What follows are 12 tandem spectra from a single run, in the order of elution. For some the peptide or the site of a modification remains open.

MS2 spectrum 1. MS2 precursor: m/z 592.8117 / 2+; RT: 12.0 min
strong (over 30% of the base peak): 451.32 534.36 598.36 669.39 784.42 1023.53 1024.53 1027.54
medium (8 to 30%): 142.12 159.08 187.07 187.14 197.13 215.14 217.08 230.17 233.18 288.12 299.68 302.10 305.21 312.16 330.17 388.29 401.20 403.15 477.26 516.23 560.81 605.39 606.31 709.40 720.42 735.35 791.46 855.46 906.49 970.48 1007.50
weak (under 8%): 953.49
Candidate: LTDADAM[Oxidation]K[TMTpro] (99%)
Peak annotations: internal DA-CO = 159.08, internal DA = 187.07, a2 = 187.14, b2-H2O = 197.13, b2 = 215.14, internal TD = 217.08, internal TDA = 288.12, internal DAD = 302.10, cleaved tag = 305.21, b3-H2O = 312.16, b3 = 330.17, b4 = 401.20, internal TDAD = 403.15, y1 = 451.32, b5 = 516.23, y2-CH4SO = 534.36, precursor-CH4SO++ = 560.81, y2 = 598.36, y3-CH4SO = 605.39, y3 = 669.39, y4-CH4SO = 720.42, y4 = 784.42, y5-CH4SO = 791.46, y5 = 855.46, y6-CH4SO = 906.49, y6 = 970.48

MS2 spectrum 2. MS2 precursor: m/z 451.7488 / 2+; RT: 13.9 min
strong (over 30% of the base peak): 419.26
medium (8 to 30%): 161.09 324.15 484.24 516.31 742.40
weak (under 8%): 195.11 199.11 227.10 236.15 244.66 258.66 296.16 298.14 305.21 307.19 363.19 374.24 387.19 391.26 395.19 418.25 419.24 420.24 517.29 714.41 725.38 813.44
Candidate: not identified

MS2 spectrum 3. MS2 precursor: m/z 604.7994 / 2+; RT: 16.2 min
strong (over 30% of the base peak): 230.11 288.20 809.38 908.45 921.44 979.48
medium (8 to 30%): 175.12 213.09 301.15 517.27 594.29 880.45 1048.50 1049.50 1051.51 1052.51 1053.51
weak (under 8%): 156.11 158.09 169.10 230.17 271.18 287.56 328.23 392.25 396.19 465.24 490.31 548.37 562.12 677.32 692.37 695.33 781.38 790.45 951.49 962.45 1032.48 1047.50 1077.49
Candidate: [TMTpro]-C[Carbamidomethyl]ETNVAPN (99%)
Peak annotations: internal AP = 169.10, y2-NH3 = 213.09, y2 = 230.11, y3 = 301.15, b1 = 465.24, b2 = 594.29, b3-H2O = 677.32, b3 = 695.33, a4 = 781.38, b4 = 809.38, a5 = 880.45, b5 = 908.45, a6 = 951.49, b6-NH3 = 962.45, b6 = 979.48

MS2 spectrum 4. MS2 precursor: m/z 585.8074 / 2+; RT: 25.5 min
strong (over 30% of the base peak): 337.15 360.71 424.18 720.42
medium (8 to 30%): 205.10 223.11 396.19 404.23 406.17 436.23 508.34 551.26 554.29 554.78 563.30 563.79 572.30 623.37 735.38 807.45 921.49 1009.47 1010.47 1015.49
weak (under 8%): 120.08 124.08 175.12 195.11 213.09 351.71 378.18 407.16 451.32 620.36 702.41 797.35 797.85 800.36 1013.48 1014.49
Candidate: unidentified

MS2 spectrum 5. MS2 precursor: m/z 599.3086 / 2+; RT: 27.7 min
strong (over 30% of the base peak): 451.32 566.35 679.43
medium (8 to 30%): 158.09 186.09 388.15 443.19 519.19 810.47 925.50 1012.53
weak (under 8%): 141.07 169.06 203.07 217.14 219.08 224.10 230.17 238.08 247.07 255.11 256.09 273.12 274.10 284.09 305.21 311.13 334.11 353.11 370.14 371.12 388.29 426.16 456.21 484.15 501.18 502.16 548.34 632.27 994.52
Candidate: NASDMIDK[TMTpro] (99%)
Peak annotations: a2 = 158.09, b2-NH3 = 169.06, b2 = 186.09, internal SD = 203.07, internal DM-CO = 219.08, internal DM = 247.07, b3-H2O = 255.11, b3-NH3 = 256.09, b3 = 273.12, internal ASD = 274.10, cleaved tag = 305.21, internal SDM = 334.11, b4-H2O = 370.14, b4-NH3 = 371.12, b4 = 388.15, y1 = 451.32, b5-H2O = 501.18, b5-NH3 = 502.16, b5 = 519.19, y2-H2O = 548.34, y2 = 566.35, b6 = 632.27, y3 = 679.43, y4 = 810.47, y5 = 925.50, y6-H2O = 994.52, y6 = 1012.53

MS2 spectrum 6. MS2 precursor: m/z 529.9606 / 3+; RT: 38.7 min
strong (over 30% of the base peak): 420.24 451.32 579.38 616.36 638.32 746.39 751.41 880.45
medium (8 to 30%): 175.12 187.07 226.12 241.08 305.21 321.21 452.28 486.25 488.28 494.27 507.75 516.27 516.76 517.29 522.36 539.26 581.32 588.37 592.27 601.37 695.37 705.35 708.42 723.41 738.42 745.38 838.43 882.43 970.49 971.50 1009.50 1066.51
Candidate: [TMTpro]-DPVPQSGLSPER picked at isotope +2 (35%)
Peak annotations: y1 = 175.12, cleaved tag = 305.21, b1 = 420.24, b2 = 517.29, a3 = 588.37, b3 = 616.36, y7 = 745.38, y7 isotope = 746.39, y9 = 970.49, y9 isotope = 971.50

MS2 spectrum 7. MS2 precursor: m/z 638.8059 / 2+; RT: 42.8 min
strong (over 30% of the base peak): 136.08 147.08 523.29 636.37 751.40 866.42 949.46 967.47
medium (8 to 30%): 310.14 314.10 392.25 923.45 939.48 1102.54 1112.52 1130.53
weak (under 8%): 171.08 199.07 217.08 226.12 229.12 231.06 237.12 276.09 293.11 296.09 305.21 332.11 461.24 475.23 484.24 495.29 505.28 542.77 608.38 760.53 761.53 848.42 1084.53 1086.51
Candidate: [TMTpro]-SMIDDTYQ (99%)
Peak annotations: immonium Y = 136.08, y1 = 147.08, internal DT-H2O = 199.07, internal DT = 217.08, internal ID = 229.12, internal DD = 231.06, y2-NH3 = 293.11, cleaved tag = 305.21, y2 = 310.14, internal DDT-H2O = 314.10, internal DDT = 332.11, b1 = 392.25, a2 = 495.29, b2-H2O = 505.28, b2 = 523.29, a3 = 608.38, b3 = 636.37, b4 = 751.40, b5-H2O = 848.42, b5 = 866.42, a6 = 939.48, b6-H2O = 949.46, b6 = 967.47, a7 = 1102.54, b7-H2O = 1112.52, b7 = 1130.53

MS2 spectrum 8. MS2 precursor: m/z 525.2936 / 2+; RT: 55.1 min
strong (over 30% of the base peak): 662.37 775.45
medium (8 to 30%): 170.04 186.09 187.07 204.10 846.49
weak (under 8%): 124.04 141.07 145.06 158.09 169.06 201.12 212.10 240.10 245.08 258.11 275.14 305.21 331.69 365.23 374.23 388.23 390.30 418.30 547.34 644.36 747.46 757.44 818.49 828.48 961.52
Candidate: [TMTpro]-LEDIANA (98%)
Peak annotations: y2-H2O = 186.09, y2-NH3 = 187.07, y2 = 204.10, internal ED = 245.08, y3-NH3 = 258.11, y3 = 275.14, cleaved tag = 305.21, a1 = 390.30, b1 = 418.30, b2 = 547.34, b3-H2O = 644.36, b3 = 662.37, a4 = 747.46, b4-H2O = 757.44, b4 = 775.45, a5 = 818.49, b5-H2O = 828.48, b5 = 846.49

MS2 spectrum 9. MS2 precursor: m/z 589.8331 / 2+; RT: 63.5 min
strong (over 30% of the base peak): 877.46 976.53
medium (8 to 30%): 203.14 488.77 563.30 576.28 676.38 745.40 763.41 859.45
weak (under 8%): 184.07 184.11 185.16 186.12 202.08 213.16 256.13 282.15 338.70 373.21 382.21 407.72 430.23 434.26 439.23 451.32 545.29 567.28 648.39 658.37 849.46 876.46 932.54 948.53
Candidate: [TMTpro]-EELSNVLA (99%)
Peak annotations: internal SN-H2O = 184.07, internal VL-CO = 185.16, internal SN = 202.08, y2 = 203.14, internal VL = 213.16, b1 = 434.26, b2-H2O = 545.29, b2 = 563.30, a3 = 648.39, b3-H2O = 658.37, b3 = 676.38, y7 = 745.40, b4 = 763.41, a5 = 849.46, b5-H2O = 859.45, b5 = 877.46, a6 = 948.53, b6 = 976.53

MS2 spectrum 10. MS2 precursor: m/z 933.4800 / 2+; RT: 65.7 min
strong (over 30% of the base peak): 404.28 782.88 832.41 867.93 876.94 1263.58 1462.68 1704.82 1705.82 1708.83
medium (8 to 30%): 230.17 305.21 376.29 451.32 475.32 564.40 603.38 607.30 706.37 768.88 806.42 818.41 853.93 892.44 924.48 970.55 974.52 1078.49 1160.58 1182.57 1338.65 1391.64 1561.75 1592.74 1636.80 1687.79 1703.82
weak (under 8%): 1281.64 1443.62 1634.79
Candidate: [TMTpro]-VAQGQGEGEVGPEVAL and a sodium ion in place of a proton (+21.982 Da), position not fixed by the fragments (40%)
Peak annotations: cleaved tag = 305.21, a1 = 376.29, b1 = 404.28, b2 = 475.32, b3 = 603.38, y6 = 607.30, y7 = 706.37, y9 = 892.44, precursor-H2O++ = 924.48, b7 = 974.52, y11 = 1078.49, b9 = 1160.58, y13 = 1263.58, y14 = 1391.64, y15 = 1462.68

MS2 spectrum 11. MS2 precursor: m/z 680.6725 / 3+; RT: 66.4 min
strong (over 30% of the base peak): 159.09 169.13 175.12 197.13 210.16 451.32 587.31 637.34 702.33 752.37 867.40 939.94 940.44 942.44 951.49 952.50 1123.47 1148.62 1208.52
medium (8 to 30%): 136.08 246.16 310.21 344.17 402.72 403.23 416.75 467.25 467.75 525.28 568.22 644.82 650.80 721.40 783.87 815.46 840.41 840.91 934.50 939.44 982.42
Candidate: [TMTpro]-IEREPEDN[Deamidated]DYLWR (99%)
Peak annotations: immonium Y = 136.08, immonium W = 159.09, y1 = 175.12, y2-NH3 = 344.17, b4++ = 416.75, b7++ = 587.31, y4 = 637.34, b8++ = 644.82, b9++ = 702.33, y5 = 752.37, b10++ = 783.87, b4-NH3 = 815.46, b11++ = 840.41, b11++ isotope = 840.91, y6 = 867.40, y7 = 982.42, y9 = 1208.52

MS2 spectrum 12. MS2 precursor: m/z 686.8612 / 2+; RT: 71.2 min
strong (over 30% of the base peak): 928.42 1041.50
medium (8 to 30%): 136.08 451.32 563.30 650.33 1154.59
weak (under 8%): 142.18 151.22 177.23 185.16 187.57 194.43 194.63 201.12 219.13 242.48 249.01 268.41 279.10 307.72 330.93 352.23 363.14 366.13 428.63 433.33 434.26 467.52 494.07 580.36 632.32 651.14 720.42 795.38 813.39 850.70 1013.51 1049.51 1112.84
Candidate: [TMTpro]-EESYDLILS (99%)
Peak annotations: immonium Y = 136.08, y2-H2O = 201.12, y2 = 219.13, internal YD = 279.10, internal SYD = 366.13, b1 = 434.26, b2 = 563.30, b3-H2O = 632.32, b3 = 650.33, b4-H2O = 795.38, b4 = 813.39, b5 = 928.42, a6 = 1013.51, b6 = 1041.50, b7 = 1154.59

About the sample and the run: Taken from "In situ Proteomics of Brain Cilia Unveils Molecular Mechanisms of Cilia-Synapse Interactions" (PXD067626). The sample material stems from Mus musculus. The sample: extract: streptavidin-enriched biotinylated proteins; fraction: fraction 1. The digesting enzyme was trypsin. The peptide ions were fragmented by HCD.